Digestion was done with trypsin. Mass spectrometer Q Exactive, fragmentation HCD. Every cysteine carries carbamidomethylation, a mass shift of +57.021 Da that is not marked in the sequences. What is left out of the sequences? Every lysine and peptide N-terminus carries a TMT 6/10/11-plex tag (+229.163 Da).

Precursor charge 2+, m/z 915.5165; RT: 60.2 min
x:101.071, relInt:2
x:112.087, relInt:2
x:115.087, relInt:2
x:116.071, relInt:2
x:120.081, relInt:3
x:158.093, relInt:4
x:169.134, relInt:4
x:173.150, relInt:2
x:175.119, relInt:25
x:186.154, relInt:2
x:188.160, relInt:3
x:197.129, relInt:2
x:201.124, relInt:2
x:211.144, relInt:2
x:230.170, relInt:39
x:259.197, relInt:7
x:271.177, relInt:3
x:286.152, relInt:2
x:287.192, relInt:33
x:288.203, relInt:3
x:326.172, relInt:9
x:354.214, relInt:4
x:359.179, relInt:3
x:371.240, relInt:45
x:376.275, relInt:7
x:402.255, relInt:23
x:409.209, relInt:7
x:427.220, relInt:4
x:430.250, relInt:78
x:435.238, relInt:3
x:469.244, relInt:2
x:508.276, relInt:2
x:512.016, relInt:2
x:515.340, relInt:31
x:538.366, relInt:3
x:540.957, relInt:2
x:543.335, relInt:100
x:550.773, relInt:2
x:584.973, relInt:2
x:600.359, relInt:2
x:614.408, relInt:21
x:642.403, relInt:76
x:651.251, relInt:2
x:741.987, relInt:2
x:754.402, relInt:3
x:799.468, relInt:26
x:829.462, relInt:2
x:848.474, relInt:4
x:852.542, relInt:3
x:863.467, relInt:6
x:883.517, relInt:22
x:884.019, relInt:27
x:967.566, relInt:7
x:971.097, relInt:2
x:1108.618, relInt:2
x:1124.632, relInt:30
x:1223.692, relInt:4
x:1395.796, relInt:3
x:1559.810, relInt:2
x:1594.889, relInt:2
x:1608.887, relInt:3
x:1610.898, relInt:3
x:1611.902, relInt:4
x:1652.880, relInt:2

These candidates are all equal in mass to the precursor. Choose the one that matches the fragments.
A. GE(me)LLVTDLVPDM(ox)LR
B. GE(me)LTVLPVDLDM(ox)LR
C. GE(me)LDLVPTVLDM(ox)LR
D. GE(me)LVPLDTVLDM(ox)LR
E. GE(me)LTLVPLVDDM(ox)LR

D. Matched b and y ions: 7 for A, 7 for B, 9 for C, 11 for D and 7 for E.

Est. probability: 90%
Ions assigned:
* 175.119 = y1
* 288.203 = y2
* 435.238 = y3
* 863.467 = y7
* 287.192 = b1
* 430.250 = b2
* 543.335 = b3
* 642.403 = b4
* 852.542 = b6
* 967.566 = b7
* 1395.796 = b11
* 158.093 = y1-NH3
* 271.177 = y2-NH3
* 371.240 = y3-CH4SO
* 799.468 = y7-CH4SO
* 1124.632 = y10-CH4SO
* 259.197 = a1
* 402.255 = a2
* 515.340 = a3
* 614.408 = a4
* 883.517 = p-CH4SO++
* 169.134 = internal-VP-CO
* 197.129 = internal-VP
* 201.124 = internal-TV
* 211.144 = internal-PL
* 326.172 = internal-PLD
* 427.220 = internal-PLDT
* 112.087 = immonium R-NH3
* 230.170 = whole tag
* 884.019 = p-CH4SO++ 13C